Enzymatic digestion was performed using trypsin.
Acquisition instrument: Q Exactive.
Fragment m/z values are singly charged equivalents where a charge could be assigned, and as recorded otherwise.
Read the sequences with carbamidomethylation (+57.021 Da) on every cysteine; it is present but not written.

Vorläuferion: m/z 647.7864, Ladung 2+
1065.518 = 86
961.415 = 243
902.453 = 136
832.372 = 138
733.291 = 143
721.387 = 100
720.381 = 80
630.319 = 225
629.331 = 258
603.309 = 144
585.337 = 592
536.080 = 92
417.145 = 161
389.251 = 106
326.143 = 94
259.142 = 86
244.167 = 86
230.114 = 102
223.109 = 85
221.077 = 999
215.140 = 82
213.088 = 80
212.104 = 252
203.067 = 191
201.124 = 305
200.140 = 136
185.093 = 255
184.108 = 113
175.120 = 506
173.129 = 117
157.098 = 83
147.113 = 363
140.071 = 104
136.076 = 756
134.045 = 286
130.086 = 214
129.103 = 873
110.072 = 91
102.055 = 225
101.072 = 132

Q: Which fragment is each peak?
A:
  134.045 y1
  221.077 y2
  200.140 b2
  832.372 b8
  961.415 b9
  203.067 y2-H2O
  102.055 immonium E

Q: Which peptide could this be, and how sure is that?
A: AKSEDSDVELSD, 0.99

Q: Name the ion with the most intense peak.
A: m/z 221.077 is y2: the last 2 residues (SD), charge 1+.

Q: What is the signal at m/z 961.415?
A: The peak at m/z 961.415 is the ion b9, which here means the first 9 residues (AKSEDSDVE), charge 1+.